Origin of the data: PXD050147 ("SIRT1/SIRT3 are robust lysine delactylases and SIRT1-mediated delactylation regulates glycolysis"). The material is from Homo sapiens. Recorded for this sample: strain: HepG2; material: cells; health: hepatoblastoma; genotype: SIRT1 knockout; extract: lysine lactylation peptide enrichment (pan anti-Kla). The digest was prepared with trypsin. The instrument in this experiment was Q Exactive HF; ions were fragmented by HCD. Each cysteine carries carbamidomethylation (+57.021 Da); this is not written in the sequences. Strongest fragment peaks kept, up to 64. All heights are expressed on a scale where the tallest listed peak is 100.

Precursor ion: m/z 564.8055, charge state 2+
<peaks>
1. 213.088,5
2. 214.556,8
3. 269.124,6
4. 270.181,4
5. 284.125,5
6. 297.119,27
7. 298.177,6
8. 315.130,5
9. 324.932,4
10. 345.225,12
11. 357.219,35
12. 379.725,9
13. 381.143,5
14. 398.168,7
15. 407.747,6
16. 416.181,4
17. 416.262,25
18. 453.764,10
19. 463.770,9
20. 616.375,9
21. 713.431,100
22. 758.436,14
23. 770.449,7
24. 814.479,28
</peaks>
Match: EGQTPK[Lactyl]AGLR
Confidence in the match: leaning
Close rivals: none in contention
Peak assignments:
- int PK[Lactyl]-CO, 270.181
- b3-H2O, 297.119
- int PK[Lactyl], 298.177
- b3, 315.130
- y3, 345.225
- y6^2, 357.219
- b4-H2O, 398.168
- y7^2, 407.747
- b4, 416.181
- y4, 416.262
- y5, 616.375
- y6, 713.431
- y7, 814.479